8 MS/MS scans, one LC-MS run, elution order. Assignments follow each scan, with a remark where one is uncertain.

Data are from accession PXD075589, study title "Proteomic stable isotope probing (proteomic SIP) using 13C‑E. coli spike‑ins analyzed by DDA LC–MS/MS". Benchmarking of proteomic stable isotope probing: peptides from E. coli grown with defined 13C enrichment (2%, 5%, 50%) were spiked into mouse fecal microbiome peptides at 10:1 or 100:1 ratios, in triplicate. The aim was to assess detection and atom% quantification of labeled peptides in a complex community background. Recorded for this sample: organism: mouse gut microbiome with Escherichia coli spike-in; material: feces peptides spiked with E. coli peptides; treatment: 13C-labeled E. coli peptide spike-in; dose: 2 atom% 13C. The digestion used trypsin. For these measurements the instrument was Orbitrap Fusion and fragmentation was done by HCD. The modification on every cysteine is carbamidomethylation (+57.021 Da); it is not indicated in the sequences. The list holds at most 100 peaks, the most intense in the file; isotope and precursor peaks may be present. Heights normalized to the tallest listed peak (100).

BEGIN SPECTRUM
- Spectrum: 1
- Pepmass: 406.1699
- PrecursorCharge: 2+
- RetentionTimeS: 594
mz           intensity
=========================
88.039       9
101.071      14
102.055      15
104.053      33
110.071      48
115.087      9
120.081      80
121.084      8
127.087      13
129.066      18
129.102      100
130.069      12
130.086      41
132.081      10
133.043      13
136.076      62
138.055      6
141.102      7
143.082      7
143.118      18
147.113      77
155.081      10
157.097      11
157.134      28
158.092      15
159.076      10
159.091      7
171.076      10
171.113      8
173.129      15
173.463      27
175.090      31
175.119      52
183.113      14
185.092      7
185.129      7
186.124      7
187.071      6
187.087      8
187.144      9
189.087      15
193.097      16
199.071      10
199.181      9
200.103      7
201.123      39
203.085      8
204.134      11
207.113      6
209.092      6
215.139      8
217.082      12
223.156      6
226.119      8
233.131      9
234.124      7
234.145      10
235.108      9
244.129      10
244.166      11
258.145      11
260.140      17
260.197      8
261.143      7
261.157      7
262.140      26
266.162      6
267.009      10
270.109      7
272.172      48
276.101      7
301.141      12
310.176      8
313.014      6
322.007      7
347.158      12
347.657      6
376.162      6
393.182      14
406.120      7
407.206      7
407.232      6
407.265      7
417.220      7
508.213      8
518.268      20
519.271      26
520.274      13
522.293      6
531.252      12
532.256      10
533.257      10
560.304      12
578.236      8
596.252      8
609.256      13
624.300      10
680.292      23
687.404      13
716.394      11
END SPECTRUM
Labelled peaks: {"88.039": "D immonium", "104.053": "M immonium", "129.102": "y1-H2O+", "130.086": "y1-NH3+", "147.113": "y1+", "175.090": "a2+", "203.085": "b2+", "244.129": "y2-H2O+", "262.140": "y2+", "393.182": "y3+", "508.213": "y4+", "609.256": "y5+", "680.292": "y6+"}
Peptide candidates:
1. MATDMDK, 0.99
Monoisotopic mass: 810.3252 Da; Precursor mass error: +0.1 ppm; Bonds covered: 6 of 6; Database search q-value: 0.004; Neutral mass: 810.325 Da

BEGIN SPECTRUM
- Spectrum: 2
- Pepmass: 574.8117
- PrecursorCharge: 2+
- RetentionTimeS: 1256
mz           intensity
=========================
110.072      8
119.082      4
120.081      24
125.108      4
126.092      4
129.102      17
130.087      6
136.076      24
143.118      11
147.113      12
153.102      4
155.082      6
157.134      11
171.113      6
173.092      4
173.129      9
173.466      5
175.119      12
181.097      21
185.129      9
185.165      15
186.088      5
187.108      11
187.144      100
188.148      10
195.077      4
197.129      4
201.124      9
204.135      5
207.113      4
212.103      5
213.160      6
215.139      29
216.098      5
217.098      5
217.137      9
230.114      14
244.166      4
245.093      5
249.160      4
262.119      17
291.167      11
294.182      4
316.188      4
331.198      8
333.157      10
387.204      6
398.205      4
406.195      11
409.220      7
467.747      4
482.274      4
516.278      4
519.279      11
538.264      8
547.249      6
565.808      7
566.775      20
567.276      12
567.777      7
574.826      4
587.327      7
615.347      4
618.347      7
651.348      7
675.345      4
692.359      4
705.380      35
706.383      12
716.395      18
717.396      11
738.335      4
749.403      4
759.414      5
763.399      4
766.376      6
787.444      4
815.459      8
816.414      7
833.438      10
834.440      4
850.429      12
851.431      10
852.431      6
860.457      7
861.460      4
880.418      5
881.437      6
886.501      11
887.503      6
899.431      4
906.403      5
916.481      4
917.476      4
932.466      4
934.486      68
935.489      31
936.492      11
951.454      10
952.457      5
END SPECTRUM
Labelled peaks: {"120.081": "F immonium", "129.102": "y1-H2O+", "130.087": "y1-NH3+", "147.113": "y1+", "245.093": "b2-NH3+", "262.119": "b2+", "331.198": "y3+", "333.157": "b3+", "516.278": "y5+", "615.347": "y6+", "716.395": "y7+", "717.396": "y7+ 13C", "815.459": "y8+", "886.501": "y9+", "887.503": "y9+ 13C"}
Peptide candidates:
1. FNAVTVNAPSK picked at isotope +1, 0.90
Monoisotopic mass: 1146.6033 Da; Bonds covered: 7 of 10; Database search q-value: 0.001; Neutral mass: 1147.609 Da (M+1 peak)

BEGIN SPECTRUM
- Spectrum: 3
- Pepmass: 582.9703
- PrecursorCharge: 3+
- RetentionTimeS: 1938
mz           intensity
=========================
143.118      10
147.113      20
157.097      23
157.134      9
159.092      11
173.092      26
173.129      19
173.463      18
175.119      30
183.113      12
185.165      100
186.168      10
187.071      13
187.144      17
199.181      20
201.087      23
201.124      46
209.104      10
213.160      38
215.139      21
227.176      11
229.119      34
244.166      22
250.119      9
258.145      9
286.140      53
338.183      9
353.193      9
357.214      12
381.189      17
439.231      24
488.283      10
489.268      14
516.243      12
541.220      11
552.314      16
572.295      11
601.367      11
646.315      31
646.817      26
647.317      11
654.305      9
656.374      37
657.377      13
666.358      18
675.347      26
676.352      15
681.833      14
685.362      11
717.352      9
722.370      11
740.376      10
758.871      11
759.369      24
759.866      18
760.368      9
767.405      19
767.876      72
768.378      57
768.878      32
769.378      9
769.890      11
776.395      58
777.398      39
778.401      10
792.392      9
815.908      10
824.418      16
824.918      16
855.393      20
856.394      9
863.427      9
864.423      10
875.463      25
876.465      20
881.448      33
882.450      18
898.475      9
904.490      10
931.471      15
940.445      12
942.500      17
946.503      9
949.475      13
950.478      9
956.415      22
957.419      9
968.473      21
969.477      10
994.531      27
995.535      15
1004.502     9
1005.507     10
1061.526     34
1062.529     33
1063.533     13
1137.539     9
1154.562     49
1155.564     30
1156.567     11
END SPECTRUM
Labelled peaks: {"175.119": "y1+", "185.165": "a2+", "186.168": "a2+ 13C", "213.160": "b2+", "338.183": "y2+", "357.214": "internal LTAA", "381.189": "internal TAAH", "439.231": "y3+", "552.314": "y4+", "646.315": "y10++", "646.817": "y10++ 13C", "647.317": "y10++ 13C2", "666.358": "y5+", "681.833": "y11++", "717.352": "y12++", "758.871": "y13-H2O++", "759.369": "y13-NH3++", "759.866": "y13-NH3++ 13C", "760.368": "y13-NH3++ 13C2", "767.405": "y6+", "767.876": "y13++", "768.378": "y13++ 13C", "768.878": "y13++ 13C2", "769.378": "y13++ 13C3", "815.908": "y14-NH3++", "824.418": "y14++", "824.918": "y14++ 13C", "864.423": "y7-NH3+", "881.448": "y7+", "882.450": "y7+ 13C", "994.531": "y8+", "995.535": "y8+ 13C", "1137.539": "y9-NH3+", "1154.562": "y9+", "1155.564": "y9+ 13C", "1156.567": "y9+ 13C2"}
Peptide candidates:
1. VLTAAHCINTNLTYR, 0.99
Monoisotopic mass: 1745.8883 Da; Precursor mass error: +0.4 ppm; Bonds covered: 14 of 14; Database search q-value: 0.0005; Neutral mass: 1745.889 Da

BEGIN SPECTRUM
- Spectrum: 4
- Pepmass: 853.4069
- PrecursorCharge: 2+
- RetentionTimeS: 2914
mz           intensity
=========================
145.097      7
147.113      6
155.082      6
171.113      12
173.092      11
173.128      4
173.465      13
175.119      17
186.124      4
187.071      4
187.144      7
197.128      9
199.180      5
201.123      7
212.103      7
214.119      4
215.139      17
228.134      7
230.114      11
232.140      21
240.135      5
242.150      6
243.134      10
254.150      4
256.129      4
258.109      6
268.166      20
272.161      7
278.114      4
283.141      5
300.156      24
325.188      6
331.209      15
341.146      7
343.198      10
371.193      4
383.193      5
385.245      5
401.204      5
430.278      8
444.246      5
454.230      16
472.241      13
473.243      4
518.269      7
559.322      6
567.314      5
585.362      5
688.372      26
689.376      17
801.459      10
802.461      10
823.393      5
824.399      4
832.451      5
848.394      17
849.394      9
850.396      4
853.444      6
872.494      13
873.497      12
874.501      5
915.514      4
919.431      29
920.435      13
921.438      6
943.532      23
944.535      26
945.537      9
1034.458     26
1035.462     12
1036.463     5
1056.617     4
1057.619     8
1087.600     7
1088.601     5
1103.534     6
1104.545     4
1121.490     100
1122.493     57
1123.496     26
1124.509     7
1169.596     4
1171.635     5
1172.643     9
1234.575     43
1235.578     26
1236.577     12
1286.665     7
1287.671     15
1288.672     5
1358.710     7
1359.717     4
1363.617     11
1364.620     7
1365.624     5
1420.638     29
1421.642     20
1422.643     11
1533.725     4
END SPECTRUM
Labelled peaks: no ion series assigned
Peptide candidates: unidentified
Neutral mass: 1704.799 Da

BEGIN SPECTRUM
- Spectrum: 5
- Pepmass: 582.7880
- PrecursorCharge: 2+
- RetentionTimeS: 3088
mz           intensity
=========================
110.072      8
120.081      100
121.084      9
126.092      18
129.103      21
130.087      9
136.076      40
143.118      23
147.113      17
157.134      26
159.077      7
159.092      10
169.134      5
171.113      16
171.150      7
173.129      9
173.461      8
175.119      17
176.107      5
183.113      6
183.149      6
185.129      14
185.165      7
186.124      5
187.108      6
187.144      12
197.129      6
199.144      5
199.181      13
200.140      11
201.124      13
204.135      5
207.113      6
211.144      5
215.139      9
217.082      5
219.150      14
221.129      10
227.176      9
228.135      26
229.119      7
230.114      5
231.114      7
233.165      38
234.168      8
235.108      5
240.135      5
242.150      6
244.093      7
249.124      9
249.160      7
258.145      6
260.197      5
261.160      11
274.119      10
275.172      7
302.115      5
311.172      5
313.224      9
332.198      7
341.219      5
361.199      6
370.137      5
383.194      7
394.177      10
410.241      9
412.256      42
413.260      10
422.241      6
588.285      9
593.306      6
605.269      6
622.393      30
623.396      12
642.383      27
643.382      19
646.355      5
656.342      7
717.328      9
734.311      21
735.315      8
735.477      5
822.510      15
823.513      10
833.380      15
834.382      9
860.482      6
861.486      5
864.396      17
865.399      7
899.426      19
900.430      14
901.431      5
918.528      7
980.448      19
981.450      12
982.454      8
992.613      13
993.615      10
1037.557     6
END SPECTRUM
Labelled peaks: {"120.081": "F immonium", "121.084": "F immonium 13C", "157.134": "a2+", "159.092": "W immonium", "175.119": "y1+", "185.129": "b2+", "332.198": "b3+", "361.199": "y2+", "605.269": "y4+", "734.311": "y5+", "735.315": "y5+ 13C", "833.380": "y6+", "834.382": "y6+ 13C", "980.448": "y7+", "981.450": "y7+ 13C", "982.454": "y7+ 13C2"}
Peptide candidates:
1. ALFVEDEWR, 0.85
Monoisotopic mass: 1163.5611 Da; Precursor mass error: +0.3 ppm; Bonds covered: 6 of 8; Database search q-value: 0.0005; Neutral mass: 1163.561 Da

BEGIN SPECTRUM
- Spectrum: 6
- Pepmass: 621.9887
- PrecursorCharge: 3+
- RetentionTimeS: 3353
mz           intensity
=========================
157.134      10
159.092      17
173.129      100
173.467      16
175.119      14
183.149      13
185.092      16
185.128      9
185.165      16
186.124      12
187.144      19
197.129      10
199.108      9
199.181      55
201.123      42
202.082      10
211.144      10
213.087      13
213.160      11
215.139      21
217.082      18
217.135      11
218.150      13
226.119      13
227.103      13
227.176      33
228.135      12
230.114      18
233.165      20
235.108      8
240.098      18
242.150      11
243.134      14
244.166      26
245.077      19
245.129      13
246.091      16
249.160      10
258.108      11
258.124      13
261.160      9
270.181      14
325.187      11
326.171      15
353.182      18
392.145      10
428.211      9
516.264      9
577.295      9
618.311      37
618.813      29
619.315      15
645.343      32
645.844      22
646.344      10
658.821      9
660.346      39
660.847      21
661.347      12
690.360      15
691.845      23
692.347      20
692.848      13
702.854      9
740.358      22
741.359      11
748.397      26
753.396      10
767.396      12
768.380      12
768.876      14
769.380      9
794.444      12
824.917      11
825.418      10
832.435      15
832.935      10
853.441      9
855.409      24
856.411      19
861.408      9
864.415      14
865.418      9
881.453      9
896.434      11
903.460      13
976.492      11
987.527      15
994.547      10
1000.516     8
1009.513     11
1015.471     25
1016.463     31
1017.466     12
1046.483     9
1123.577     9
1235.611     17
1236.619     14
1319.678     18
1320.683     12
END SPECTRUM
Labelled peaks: {"173.129": "a2+", "201.123": "b2+", "218.150": "y2+", "645.343": "b12++", "645.844": "b12++ 13C", "646.344": "b12++ 13C2", "660.346": "y12++", "660.847": "y12++ 13C", "661.347": "y12++ 13C2", "832.435": "y15++", "832.935": "y15++ 13C", "976.492": "y9+", "1319.678": "y12+", "1320.683": "y12+ 13C"}
Peptide candidates:
1. SLMNVPFVTGN[+0.9840]KELDAK, 0.40
Neutral mass: 1862.944 Da

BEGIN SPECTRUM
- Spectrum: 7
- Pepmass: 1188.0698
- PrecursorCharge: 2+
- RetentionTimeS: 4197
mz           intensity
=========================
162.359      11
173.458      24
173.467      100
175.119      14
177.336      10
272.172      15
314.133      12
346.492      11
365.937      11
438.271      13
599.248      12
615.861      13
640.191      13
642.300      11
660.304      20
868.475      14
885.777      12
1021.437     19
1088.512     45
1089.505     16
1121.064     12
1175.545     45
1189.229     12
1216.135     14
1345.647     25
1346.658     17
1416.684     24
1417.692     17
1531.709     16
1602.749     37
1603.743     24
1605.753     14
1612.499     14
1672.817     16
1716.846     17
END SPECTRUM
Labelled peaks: {"175.119": "y1+", "272.172": "y2+", "314.133": "internal SPE", "642.300": "b6-H2O+", "660.304": "b6+", "1088.512": "y9+", "1175.545": "y10+", "1345.647": "y12+", "1346.658": "y12+ 13C", "1416.684": "y13+", "1417.692": "y13+ 13C", "1531.709": "y14+", "1602.749": "y15+", "1603.743": "y15+ 13C"}
Peptide candidates:
1. LSMEQAIADAGLSPEAYQNNPR, 0.90
Monoisotopic mass: 2374.1223 Da; Precursor mass error: +1.1 ppm; Bonds covered: 9 of 21; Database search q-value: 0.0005; Neutral mass: 2374.125 Da

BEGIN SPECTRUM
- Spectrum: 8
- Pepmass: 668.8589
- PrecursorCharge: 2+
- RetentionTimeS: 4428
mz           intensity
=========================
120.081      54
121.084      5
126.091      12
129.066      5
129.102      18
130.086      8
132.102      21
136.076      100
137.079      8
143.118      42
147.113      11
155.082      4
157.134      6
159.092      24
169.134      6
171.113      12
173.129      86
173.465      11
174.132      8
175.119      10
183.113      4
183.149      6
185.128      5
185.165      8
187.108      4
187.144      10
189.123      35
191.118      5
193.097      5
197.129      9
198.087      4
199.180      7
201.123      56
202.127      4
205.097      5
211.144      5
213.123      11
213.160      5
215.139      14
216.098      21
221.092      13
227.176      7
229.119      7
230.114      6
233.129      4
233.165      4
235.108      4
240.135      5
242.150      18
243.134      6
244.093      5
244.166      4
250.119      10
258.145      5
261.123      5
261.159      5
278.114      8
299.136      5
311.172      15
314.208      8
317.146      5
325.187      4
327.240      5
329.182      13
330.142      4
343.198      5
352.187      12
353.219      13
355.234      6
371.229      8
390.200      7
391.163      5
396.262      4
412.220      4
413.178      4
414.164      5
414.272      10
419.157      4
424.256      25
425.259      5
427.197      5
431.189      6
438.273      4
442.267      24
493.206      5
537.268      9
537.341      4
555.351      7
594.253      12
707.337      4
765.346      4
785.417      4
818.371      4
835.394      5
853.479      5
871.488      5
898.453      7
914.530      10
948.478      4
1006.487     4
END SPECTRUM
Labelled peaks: {"132.102": "y1+", "136.076": "Y immonium", "137.079": "Y immonium 13C", "171.113": "y2-H2O+", "173.129": "a2+", "174.132": "a2+ 13C", "183.113": "b2-H2O+", "189.123": "y2+", "201.123": "b2+", "202.127": "b2+ 13C", "242.150": "internal IGA", "299.136": "internal TNT-H2O", "311.172": "internal ITN-H2O", "314.208": "b3+", "317.146": "internal TNT", "329.182": "internal ITN", "330.142": "internal NTN", "343.198": "internal GAIT", "352.187": "y3+", "353.219": "b4-H2O+", "355.234": "internal IIGA", "371.229": "b4+", "414.272": "a5+", "424.256": "b5-H2O+", "425.259": "b5-H2O+ 13C", "431.189": "internal TNTN", "442.267": "b5+", "493.206": "internal NTNY", "537.341": "b6-H2O+", "555.351": "b6+", "765.346": "y7-NH3+", "853.479": "b9-H2O+", "871.488": "b9+", "948.478": "y9-H2O+", "1006.487": "y10-NH3+"}
Peptide candidates:
1. SIIGAITNTNYGI, 0.99
Monoisotopic mass: 1335.7034 Da; Precursor mass error: -0.1 ppm; Bonds covered: 9 of 12; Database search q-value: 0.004; Neutral mass: 1335.703 Da